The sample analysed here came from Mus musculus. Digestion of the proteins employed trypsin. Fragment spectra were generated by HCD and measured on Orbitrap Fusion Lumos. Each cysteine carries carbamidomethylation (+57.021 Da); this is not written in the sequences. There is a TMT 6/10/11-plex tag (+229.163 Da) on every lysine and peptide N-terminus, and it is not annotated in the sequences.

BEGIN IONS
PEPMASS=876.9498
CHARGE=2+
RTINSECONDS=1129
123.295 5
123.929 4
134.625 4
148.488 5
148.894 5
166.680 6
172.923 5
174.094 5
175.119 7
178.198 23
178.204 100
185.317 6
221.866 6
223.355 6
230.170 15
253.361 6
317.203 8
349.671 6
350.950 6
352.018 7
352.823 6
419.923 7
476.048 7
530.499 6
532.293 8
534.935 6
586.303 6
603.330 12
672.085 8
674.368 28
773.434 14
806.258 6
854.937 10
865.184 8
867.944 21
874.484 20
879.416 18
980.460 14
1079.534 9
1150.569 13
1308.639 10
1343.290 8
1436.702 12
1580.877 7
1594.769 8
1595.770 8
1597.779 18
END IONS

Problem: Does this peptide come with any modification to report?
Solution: The answer is no.

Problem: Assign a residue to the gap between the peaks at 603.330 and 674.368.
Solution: The match is alanine (A): gap 71.038, residue mass 71.037.

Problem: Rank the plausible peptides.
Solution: SQSAAVTPSSSTSSAR (confidence 99%)

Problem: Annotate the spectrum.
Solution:
- y1+, 175.119
- y9+, 879.416
- y10+, 980.460
- y11+, 1079.534
- y12+, 1150.569
- y14+, 1308.639
- y15+, 1436.702
- b1+, 317.203
- b3+, 532.293
- b4+, 603.330
- b5+, 674.368
- b6+, 773.434
- b7+, 874.484
- b4-NH3+, 586.303
- precursor-H2O++, 867.944
- whole tag, 230.170

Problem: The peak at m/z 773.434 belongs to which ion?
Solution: What appears at m/z 773.434 is b6+, namely the first 6 residues (SQSAAV), charge 1+.

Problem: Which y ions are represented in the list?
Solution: y1, y9, y10, y11, y12, y14 and y15.